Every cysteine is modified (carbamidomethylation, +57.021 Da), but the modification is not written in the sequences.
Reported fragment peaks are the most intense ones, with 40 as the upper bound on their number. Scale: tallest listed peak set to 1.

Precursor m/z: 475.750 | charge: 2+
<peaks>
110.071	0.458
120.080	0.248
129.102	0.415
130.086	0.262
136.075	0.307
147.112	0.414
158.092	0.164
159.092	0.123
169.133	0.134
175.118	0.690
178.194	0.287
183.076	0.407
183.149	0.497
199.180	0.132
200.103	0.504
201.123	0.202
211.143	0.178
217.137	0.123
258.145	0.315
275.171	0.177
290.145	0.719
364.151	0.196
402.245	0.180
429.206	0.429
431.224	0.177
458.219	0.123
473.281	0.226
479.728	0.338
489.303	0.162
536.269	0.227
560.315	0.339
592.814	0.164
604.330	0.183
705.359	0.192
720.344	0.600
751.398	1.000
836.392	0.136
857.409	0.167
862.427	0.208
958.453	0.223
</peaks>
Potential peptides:
* AQFDTLQK (firm)
Calculated mass: 949.4869 Da
Intensity explained: 39%
Backbone bonds with an ion: 5 of 7
From protein: Tyrosine-protein kinase Yes (YES1, P07947)
Location: 228-235
Measured neutral mass: 949.485 Da
Peaks accounted for:
ion	m/z
imm. F	120.080
y1-H2O+	129.102
y1-NH3+	130.086
y1+	147.112
b2-NH3+	183.076
b2+	200.103
y2-NH3+	258.145
y2+	275.171
int(FDT)	364.151
y7-H2O++	431.224
y4+	489.303
y5+	604.330
y6+	751.398
y7-NH3+	862.427

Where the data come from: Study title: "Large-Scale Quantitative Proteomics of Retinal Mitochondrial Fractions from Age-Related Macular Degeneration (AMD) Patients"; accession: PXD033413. organism=Homo sapiens. Label-free quantitative proteomics of organelle (mitochondria)-enriched fractions of retinal pigment epithelium from human donor eyes, comparing donors without AMD (Minnesota Grading System stage 1) with donors with early AMD (stage 2). The aim is to find dysregulation of the RPE mitochondrial proteome during the transition from healthy aging to early AMD. The sample: material: retinal pigment epithelium, organelle-enriched fraction; clinical group: early AMD (Minnesota Grading System stage 2). enzyme=trypsin. Which instrument? Orbitrap Fusion Lumos.